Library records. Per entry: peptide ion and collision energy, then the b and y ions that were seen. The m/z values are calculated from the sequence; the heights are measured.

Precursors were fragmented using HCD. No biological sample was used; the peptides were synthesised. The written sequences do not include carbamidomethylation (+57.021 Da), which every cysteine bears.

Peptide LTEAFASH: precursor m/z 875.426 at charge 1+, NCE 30
156.077, 81 [y1+]; 215.139, 19 [b2+]; 243.109, 100 [y2+];
314.146, 83 [y3+]; 344.182, 14 [b3+]; 415.219, 41 [b4+];
461.214, 57 [y4+]; 532.251, 33 [y5+]; 562.287, 15 [b5+];
633.324, 10 [b6+]; 720.356, 10 [b7+]; 762.342, 12 [y7+]

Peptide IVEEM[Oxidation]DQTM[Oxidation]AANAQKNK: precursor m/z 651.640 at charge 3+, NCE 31
147.113, 2 [y1+]; 213.160, 47 [b2+]; 261.156, 13 [y2+];
342.202, 6 [b3+]; 351.698, 2 [y6++]; 387.217, 2 [y7++];
389.251, 9 [y3+]; 422.735, 2 [y8++]; 471.245, 2 [b4+];
496.253, 4 [y9++]; 517.309, 6 [y4+]; 546.777, 8 [y10++];
588.346, 10 [y5+]; 610.806, 9 [y11++]; 668.320, 17 [y12++];
702.389, 18 [y6+]; 741.837, 19 [y13++]; 773.426, 15 [y7+];
806.359, 31 [y14++]; 844.464, 18 [y8+]; 870.880, 100 [y15++];
920.414, 31 [y16++]; 991.499, 9 [y9+]; 1092.547, 11 [y10+];
1220.605, 4 [y11+]; 1335.632, 3 [y12+]

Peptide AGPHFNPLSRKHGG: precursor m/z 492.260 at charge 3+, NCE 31
129.066, 11 [b2+]; 133.061, 27 [y2+]; 270.120, 41 [y3+];
312.648, 6 [b6++]; 361.174, 19 [b7++]; 363.178, 14 [b4+];
426.246, 50 [y8++]; 483.267, 21 [y9++]; 510.246, 10 [b5+];
556.802, 83 [y10++]; 603.331, 34 [b11++]; 624.289, 80 [b6+];
625.331, 94 [y11++]; 641.348, 100 [y6+]; 673.857, 31 [y12++];
702.368, 10 [y13++]; 754.432, 10 [y7+]; 851.485, 30 [y8+];
965.528, 11 [y9+]; 1112.596, 10 [y10+]

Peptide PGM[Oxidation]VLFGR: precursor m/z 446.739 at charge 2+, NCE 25
155.081, 38 [b2+]; 175.119, 6 [y1+]; 232.140, 18 [y2+];
302.117, 70 [b3+]; 369.702, 15 [y6++]; 379.209, 55 [y3+];
398.213, 3 [y7++]; 401.185, 33 [b4+]; 492.293, 92 [y4+];
514.269, 13 [b5+]; 591.361, 77 [y5+]; 661.338, 4 [b6+];
738.397, 37 [y6+]; 795.418, 100 [y7+]

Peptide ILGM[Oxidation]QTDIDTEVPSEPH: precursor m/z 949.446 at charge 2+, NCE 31
156.077, 30 [y1+]; 227.175, 5 [b2+]; 253.130, 76 [y2+];
284.197, 10 [b3+]; 382.172, 3 [y3+]; 431.232, 7 [b4+];
469.204, 3 [y4+]; 559.291, 3 [b5+]; 566.257, 100 [y5+];
665.325, 12 [y6+]; 775.365, 8 [b7+]; 794.368, 3 [y7+];
895.416, 8 [y8+]; 1003.477, 3 [b9+]; 1010.443, 11 [y9+];
1123.527, 5 [y10+]; 1238.554, 7 [y11+]; 1339.601, 6 [y12+]

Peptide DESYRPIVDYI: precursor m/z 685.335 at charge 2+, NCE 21
132.102, 21 [y1+]; 245.077, 24 [b2+]; 295.165, 57 [y2+];
332.109, 6 [b3+]; 410.192, 20 [y3+]; 431.209, 1 [b7++];
480.743, 3 [b8++]; 495.172, 1 [b4+]; 509.261, 9 [y4+];
538.256, 38 [b9++]; 563.301, 1 [y9++]; 619.788, 62 [b10++];
651.273, 24 [b5+]; 719.397, 14 [y6+]; 861.410, 23 [b7+];
875.499, 5 [y7+]; 960.479, 54 [b8+]; 1038.562, 3 [y8+];
1075.505, 100 [b9+]; 1125.594, 12 [y9+]; 1238.569, 29 [b10+]

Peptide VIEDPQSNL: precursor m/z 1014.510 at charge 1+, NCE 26
213.160, 4 [b2+]; 333.177, 1 [y3+]; 457.229, 9 [b4+];
461.235, 2 [y4+]; 554.282, 3 [b5+]; 558.288, 100 [y5+];
673.315, 24 [y6+]; 682.341, 17 [b6+]; 769.373, 18 [b7+];
802.358, 7 [y7+]; 883.416, 19 [b8+]; 915.442, 1 [y8+]

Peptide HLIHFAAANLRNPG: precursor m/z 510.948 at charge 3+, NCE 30
173.092, 100 [y2+]; 251.150, 25 [b2+]; 287.135, 8 [y3+];
324.684, 17 [b5++]; 360.203, 82 [b6++]; 364.234, 22 [b3+];
395.722, 65 [b7++]; 431.240, 21 [b8++]; 443.236, 20 [y4+];
488.262, 9 [b9++]; 501.293, 25 [b4+]; 556.320, 27 [y5+];
622.854, 7 [b11++]; 648.362, 5 [b5+]; 670.363, 57 [y6+];
679.876, 18 [b12++]; 719.399, 8 [b6+]; 741.400, 97 [y7+];
812.437, 83 [y8+]; 883.474, 6 [y9+]

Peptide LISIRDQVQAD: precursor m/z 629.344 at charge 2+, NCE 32
134.045, 37 [y1+]; 205.082, 34 [y2+]; 227.175, 37 [b2+];
333.140, 6 [y3+]; 413.743, 7 [b7++]; 527.306, 6 [b9++];
698.420, 8 [b6+]; 826.478, 27 [b7+]; 925.547, 62 [b8+];
1031.512, 100 [y9+]; 1053.605, 34 [b9+]; 1144.596, 8 [y10+]